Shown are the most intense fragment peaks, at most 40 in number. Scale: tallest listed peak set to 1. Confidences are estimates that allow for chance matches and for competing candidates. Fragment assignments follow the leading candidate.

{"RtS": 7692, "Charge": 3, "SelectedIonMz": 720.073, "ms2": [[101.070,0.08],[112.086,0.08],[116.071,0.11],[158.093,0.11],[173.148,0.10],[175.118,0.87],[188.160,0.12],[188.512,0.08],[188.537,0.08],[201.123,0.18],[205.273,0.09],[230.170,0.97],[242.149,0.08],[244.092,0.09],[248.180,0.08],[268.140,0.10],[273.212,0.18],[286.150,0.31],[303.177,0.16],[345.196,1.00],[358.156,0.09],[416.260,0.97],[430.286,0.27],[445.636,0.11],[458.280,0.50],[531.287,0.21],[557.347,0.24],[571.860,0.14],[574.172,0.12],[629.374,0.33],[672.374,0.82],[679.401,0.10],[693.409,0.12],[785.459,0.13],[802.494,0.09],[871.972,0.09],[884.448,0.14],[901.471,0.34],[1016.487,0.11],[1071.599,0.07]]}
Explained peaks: [(175.118, "y1+"), (303.177, "y2+"), (416.260, "y3+"), (531.287, "y4+"), (901.471, "y7+"), (345.196, "b1+"), (458.280, "b2+"), (557.347, "b3+"), (672.374, "b4+"), (785.459, "b5+"), (571.860, "b6++"), (629.374, "b7++"), (693.409, "b8++"), (871.972, "b11++"), (158.093, "y1-NH3+"), (286.150, "y2-NH3+"), (884.448, "y7-NH3+"), (430.286, "a2+"), (242.149, "int QL"), (244.092, "int DQ"), (358.156, "int LED"), (101.070, "immonium Q"), (112.086, "immonium R-NH3"), (230.170, "tag ion")]
Suggested sequence: (+229.16)-DLVDLK(+229.16)DQLEDIQR
ID confidence: secure, 99%
Close rivals: -
Formula: C88[13C]8H162N22[15N]2O31
Monoisotopic mass: 2157.2047 Da
Cleavages seen: 12 of 13
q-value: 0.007
Source protein: SLC35A4 upstream open reading frame protein-like (LOC115596622, A0A671Y3R4)
Measured neutral mass: 2157.197 Da

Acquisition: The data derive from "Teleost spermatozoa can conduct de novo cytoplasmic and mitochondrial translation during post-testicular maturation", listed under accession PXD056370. This sample is of Sparus aurata origin. Proteolysis: trypsin. The experiment used HCD for fragmentation.